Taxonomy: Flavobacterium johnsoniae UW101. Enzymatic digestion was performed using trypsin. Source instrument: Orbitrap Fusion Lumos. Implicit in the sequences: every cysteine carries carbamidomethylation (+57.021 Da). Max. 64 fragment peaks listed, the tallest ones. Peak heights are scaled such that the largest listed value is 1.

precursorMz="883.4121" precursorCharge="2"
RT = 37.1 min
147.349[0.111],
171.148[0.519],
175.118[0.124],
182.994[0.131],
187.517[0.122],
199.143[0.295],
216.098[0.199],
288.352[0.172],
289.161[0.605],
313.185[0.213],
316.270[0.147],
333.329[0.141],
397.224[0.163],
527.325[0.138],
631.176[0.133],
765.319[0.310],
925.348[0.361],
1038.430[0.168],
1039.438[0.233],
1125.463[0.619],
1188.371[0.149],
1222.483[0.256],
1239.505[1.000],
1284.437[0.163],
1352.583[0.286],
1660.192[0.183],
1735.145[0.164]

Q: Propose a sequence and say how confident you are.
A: VVNTLNSLCTEMDNR (99%)

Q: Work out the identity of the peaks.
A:
171.148,a2
175.118,y1
199.143,b2
216.098,internal NT
289.161,y2
313.185,b3
765.319,y6
925.348,y7
1038.430,y8
1125.463,y9
1222.483,y10-NH3
1239.505,y10
1352.583,y11

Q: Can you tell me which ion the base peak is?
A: The peak at m/z 1239.505 is y10: the last 10 residues (NSLCTEMDNR), charge 1+.

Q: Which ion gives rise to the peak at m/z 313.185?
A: The peak at m/z 313.185 belongs to b3, i.e. the first 3 residues (VVN), charge 1+.